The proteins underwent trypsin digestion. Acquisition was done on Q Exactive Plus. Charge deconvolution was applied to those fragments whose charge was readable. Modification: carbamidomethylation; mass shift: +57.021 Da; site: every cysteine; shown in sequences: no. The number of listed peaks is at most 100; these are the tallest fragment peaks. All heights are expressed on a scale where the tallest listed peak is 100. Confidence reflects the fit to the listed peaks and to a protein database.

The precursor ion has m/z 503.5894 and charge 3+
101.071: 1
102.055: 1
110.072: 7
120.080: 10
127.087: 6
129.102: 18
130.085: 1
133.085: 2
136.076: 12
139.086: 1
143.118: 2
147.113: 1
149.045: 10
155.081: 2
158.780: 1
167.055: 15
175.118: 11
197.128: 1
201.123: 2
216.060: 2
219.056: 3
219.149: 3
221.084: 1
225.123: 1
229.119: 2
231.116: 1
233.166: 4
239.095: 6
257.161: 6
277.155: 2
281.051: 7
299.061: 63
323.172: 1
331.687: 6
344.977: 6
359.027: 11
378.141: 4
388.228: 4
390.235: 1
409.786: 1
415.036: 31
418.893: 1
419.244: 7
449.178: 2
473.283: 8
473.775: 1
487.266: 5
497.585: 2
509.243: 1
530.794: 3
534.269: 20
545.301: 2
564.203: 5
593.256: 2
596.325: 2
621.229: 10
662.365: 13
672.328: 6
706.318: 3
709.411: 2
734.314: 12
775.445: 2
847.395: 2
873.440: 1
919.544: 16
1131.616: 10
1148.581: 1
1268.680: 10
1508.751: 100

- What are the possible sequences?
  1. [Gln->pyro-Glu]-QEHADGLLKDLMR	very high, 99%

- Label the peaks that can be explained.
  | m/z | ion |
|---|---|
| 101.071 | imm(Q) |
| 102.055 | imm(E) |
| 110.072 | imm(H) |
| 175.118 | y1 |
| 323.172 | y5-NH3^2 |
| 331.687 | y5^2 |
| 378.141 | b3 |
| 388.228 | y6^2 |
| 419.244 | y3 |
| 449.178 | b4 |
| 473.283 | y8^2 |
| 497.585 | p-H2O^3 |
| 530.794 | y9^2 |
| 534.269 | y4 |
| 564.203 | b5 |
| 621.229 | b6 |
| 662.365 | y5 |
| 706.318 | a7 |
| 734.314 | b7 |
| 775.445 | y6 |
| 847.395 | b8 |
| 1131.616 | y10 |
| 1268.680 | y11 |
| 1508.751 | p |